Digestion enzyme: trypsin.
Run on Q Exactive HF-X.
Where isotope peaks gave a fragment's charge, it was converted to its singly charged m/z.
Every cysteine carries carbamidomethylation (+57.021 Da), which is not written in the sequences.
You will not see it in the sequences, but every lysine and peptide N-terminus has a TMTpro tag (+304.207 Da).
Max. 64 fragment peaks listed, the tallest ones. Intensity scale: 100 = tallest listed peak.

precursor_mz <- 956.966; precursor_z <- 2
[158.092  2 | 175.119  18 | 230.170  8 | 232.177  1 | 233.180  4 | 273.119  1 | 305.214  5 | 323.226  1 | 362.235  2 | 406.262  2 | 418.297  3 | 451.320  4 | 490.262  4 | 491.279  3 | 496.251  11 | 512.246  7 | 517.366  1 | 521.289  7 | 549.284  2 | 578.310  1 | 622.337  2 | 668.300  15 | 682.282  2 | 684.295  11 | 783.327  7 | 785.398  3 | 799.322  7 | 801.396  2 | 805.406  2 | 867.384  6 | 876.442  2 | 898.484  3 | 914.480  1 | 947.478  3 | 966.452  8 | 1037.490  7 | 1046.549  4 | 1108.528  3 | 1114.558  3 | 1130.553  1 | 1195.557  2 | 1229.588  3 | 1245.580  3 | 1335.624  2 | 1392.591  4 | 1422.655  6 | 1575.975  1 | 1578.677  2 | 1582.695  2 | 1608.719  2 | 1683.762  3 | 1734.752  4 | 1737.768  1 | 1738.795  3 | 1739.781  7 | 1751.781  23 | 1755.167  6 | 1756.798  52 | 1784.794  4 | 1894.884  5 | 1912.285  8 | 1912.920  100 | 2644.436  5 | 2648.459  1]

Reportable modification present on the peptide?
Yes - deamidation on Q11.

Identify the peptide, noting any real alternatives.
1. GESCEVAASVQ(deam)TVDR, confident, 98%

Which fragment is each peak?
158.092	y1-NH3+
175.119	y1+
273.119	y2-NH3+
305.214	tag ion
362.235	b1+
490.262	y4+
491.279	b2+
578.310	b3+
805.406	y7+
867.384	b5+
876.442	y8+
947.478	y9+
966.452	b6+
1037.490	b7+
1046.549	y10+
1108.528	b8+
1195.557	b9+
1335.624	y12+
1422.655	y13+
1912.920	precursor+

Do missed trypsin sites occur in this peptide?
No, none.

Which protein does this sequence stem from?
Titin (TTN, A0A9F5I8Y1), residues 27630 to 27644.

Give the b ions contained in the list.
b1, b2, b3, b5, b6, b7, b8 and b9.